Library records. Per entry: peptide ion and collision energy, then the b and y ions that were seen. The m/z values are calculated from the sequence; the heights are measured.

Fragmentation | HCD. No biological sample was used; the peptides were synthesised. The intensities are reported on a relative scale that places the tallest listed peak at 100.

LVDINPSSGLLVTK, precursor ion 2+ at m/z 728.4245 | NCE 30
147.113 15 y1
213.160 29 b2
248.160 11 y2
328.187 73 b3
347.229 4 y3
441.271 6 b4
451.271 13 y9^2
460.313 6 y4
555.314 23 b5
717.451 6 y7
804.483 9 y8
901.535 100 y9
1015.578 51 y10
1128.662 13 y11
1243.689 30 y12

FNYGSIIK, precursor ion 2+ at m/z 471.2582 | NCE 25
147.113 16 y1
260.197 12 y2
262.119 57 b2
340.703 3 y6^2
373.281 3 y3
397.724 2 y7^2
425.182 3 b3
460.313 8 y4
482.203 1 b4
517.334 38 y5
680.398 100 y6
682.320 1 b6
794.441 42 y7

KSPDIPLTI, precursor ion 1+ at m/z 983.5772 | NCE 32
216.134 6 b2
233.150 19 y2
428.214 28 b4
443.286 100 y4
541.298 99 b5
556.370 18 y5
638.351 7 b6
751.435 16 b7
768.450 31 y7
852.483 15 b8
855.482 7 y8

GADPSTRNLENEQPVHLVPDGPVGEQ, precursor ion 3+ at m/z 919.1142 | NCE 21
129.066 2 b2
147.076 29 y1
244.093 1 b3
276.119 3 y2
333.140 18 y3
432.209 1 y4
521.252 1 b10^2
529.262 5 y5
578.273 1 b11^2
586.283 5 y6
642.794 2 b12^2
672.351 2 y13^2
685.326 1 b7
701.310 1 y7
706.824 5 b13^2
736.381 1 y14^2
755.350 1 b14^2
798.363 45 y8
799.369 17 b8
804.884 1 b15^2
873.414 2 b16^2
897.431 1 y9
912.453 1 b9
929.956 9 b17^2
979.490 100 b18^2
1028.016 1 b19^2
1041.496 1 b10
1085.530 11 b20^2
1114.041 15 b21^2
1114.059 15 y20^2
1155.539 1 b11
1162.567 1 b22^2
1212.101 41 b23^2
1240.612 9 b24^2
1256.625 1 y23^2
1284.582 1 b12
1305.133 18 b25^2
1343.695 2 y13
1412.640 2 b13
1608.761 1 b15
1714.839 1 y16
1957.973 1 b18

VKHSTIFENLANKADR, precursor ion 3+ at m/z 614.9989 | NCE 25
175.119 11 y1
228.171 34 b2
290.146 1 y2
302.164 3 y5^2
337.683 5 y6^2
361.183 8 y3
365.230 8 b3
394.225 4 y7^2
407.235 1 b7^2
451.246 11 y8^2
452.262 3 b4
471.756 4 b8^2
489.278 4 y4
515.767 2 y9^2
528.777 9 b9^2
553.309 2 b5
585.319 8 b10^2
589.302 10 y10^2
603.321 25 y5
620.838 4 b11^2
645.844 7 y11^2
666.393 3 b6
674.358 21 y6
677.859 1 b12^2
696.367 12 y12^2
739.884 49 y13^2
741.907 1 b13^2
787.442 4 y7
808.413 100 y14^2
813.462 1 b7
834.939 4 b15^2
872.460 2 y15^2
901.485 4 y8
942.504 3 b8
1030.528 2 y9
1056.547 3 b9
1177.596 3 y10

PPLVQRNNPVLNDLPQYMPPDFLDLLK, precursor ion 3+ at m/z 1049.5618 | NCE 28
147.113 7 y1
260.197 6 y2
308.197 5 b3
373.281 6 y3
407.265 4 b4
460.259 4 b8^2
488.308 4 y4
508.785 4 b9^2
529.300 15 y9^2
535.324 2 b5
558.320 15 b10^2
601.392 1 y5
614.862 13 b11^2
671.883 10 b12^2
691.425 2 b6
729.397 87 b13^2
748.460 9 y6
785.939 61 b14^2
788.908 37 y13^2
834.465 3 b15^2
845.450 3 y14^2
863.487 2 y7
898.494 16 b16^2
919.511 9 b8
960.540 8 y8
980.026 15 b17^2
1045.546 29 b18^2
1057.593 100 y9
1115.632 5 b10
1171.609 2 y20^2
1188.633 19 y10
1228.716 6 b11
1351.697 14 y11
1387.702 2 b24^2
1457.786 10 b13
1479.755 2 y12
1570.870 23 b14
1576.808 29 y13
1689.892 3 y14

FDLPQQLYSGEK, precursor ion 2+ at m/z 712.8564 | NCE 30
147.113 16 y1
263.103 42 b2
333.177 4 y3
376.187 7 b3
420.209 12 y4
525.267 100 y9^2
581.809 25 y10^2
583.272 15 y5
696.356 14 y6
729.357 4 b6
824.415 14 y7
842.441 4 b7
952.473 9 y8
1049.526 56 y9
1162.610 5 y10

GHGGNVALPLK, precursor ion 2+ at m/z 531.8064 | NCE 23
147.113 21 y1
195.088 100 b2
252.109 14 b3
260.197 6 y2
309.131 3 b4
353.685 3 b8^2
357.250 72 y3
402.212 7 b9^2
423.173 2 b5
470.334 6 y4
503.296 17 y10^2
522.242 19 b6
541.371 8 y5
593.279 13 b7
706.363 41 b8
811.504 7 y8
868.525 68 y9
916.500 8 b10

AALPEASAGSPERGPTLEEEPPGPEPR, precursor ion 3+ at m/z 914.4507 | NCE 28
143.081 10 b2
175.119 2 y1
256.166 15 b3
272.172 14 y2
326.674 3 y6^2
353.218 2 b4
375.201 38 y7^2
498.267 2 y4
553.298 5 b6
555.289 4 y5
640.330 3 b7
652.341 11 y6
675.830 2 y12^2
711.367 3 b8
724.357 2 y13^2
749.394 57 y7
768.389 2 b9
830.918 6 y15^2
855.421 4 b10
878.437 7 y8
895.439 2 y16^2
943.966 35 y17^2
987.482 18 y18^2
1007.479 10 y9
1015.993 67 y19^2
1051.511 35 y20^2
1095.027 70 y21^2
1130.546 54 y22^2
1136.522 6 y10
1195.067 19 y23^2
1235.590 6 b25^2
1243.593 100 y24^2
1249.606 2 y11
1504.728 3 y14

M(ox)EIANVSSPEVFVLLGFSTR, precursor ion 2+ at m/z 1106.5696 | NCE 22
175.119 17 y1
277.085 28 b2
363.199 28 y3
390.169 68 b3
461.206 32 b4
510.267 5 y4
567.289 63 y5
575.249 25 b5
674.318 100 b6
680.373 28 y6
761.350 23 b7
793.457 35 y7
848.382 20 b8
892.525 8 y8
1039.594 23 y9
1364.757 63 y12
1451.789 25 y13
1538.821 80 y14
1637.890 8 y15

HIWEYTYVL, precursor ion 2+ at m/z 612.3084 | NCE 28
132.102 31 y1
231.170 34 y2
251.150 13 b2
415.695 7 b6^2
566.272 20 b4
729.336 28 b5
830.383 79 b6
993.446 100 b7
1092.515 21 b8